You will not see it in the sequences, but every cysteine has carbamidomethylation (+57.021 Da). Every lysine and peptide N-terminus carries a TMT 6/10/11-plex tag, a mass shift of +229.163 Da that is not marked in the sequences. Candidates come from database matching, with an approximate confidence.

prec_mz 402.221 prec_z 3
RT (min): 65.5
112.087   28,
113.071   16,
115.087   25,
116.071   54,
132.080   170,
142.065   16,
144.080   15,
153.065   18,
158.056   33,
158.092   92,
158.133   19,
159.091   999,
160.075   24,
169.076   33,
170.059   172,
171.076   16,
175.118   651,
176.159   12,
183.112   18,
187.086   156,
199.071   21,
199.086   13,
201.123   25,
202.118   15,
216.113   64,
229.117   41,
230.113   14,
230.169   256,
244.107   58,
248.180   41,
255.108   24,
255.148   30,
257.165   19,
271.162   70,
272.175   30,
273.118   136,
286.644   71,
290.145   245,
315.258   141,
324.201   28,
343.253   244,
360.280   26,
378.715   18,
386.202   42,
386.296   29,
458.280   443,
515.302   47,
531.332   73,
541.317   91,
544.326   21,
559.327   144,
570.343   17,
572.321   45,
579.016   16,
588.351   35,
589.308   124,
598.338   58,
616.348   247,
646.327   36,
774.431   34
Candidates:
1) IDTGWLDR (prob. 0.99)
Modified residues: only the fixed ones | Calculated monoisotopic mass: 1203.6451 Da | Matched intensity: 77% | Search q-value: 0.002 | Protein's organism: Mus musculus | Neutral mass: 1203.641 Da | Order not fixed by the main ion series: none
Peak labels: 175.118 = y1, 290.145 = y2, 202.118 = y3++, 589.308 = y4, 646.327 = y5, 216.113 = y5+++, 343.253 = b1, 458.280 = b2, 559.327 = b3, 616.348 = b4, 158.092 = y1-NH3, 273.118 = y2-NH3, 386.202 = y3-NH3, 286.644 = y4-NH3++, 541.317 = b3-H2O, 598.338 = b4-H2O, 315.258 = a1, 531.332 = a3, 588.351 = a4, 201.123 = internal LD-CO, 229.117 = internal LD, 244.107 = internal GW, 112.087 = imm R-NH3, 159.091 = imm W, 230.169 = tag ion

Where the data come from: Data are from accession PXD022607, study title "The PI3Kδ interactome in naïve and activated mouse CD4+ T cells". The biological material was derived from Mus musculus. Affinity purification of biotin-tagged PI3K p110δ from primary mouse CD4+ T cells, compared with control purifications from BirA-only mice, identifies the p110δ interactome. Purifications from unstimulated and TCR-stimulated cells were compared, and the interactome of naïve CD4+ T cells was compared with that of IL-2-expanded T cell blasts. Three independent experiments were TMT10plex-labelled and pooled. Conditions of this sample: material: CD4+ T cell blasts; extract: streptavidin affinity purification; mixed: p110δ-AviTag vs control pull-down, unstimulated vs TCR-stimulated. Cleavage enzyme: trypsin. The instrument in this experiment was Q Exactive Plus; ions were fragmented by HCD.